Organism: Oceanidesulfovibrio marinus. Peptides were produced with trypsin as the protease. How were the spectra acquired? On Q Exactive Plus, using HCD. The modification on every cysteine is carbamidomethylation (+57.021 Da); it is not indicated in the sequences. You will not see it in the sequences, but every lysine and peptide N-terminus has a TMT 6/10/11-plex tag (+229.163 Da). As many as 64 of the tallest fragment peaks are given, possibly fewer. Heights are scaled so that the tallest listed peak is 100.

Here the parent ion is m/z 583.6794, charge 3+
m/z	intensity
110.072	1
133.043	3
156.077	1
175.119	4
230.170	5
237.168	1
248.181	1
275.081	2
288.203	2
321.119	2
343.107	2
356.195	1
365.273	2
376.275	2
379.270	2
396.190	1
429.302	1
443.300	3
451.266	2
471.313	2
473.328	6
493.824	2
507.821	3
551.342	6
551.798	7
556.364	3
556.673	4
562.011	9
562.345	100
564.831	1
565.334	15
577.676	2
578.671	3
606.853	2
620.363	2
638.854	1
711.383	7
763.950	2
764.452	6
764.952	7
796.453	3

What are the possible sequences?
KGLQEDM(ox)PK (secure)

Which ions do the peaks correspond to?
230.170  whole tag
237.168  y2^2
376.275  y1
379.270  b3^2
443.300  b4^2
473.328  y2
507.821  b5^2
556.364  y3-CH4SO
562.345  prec-CH4SO^3
565.334  b6^2
577.676  prec-H2O^3
620.363  y3
638.854  b7^2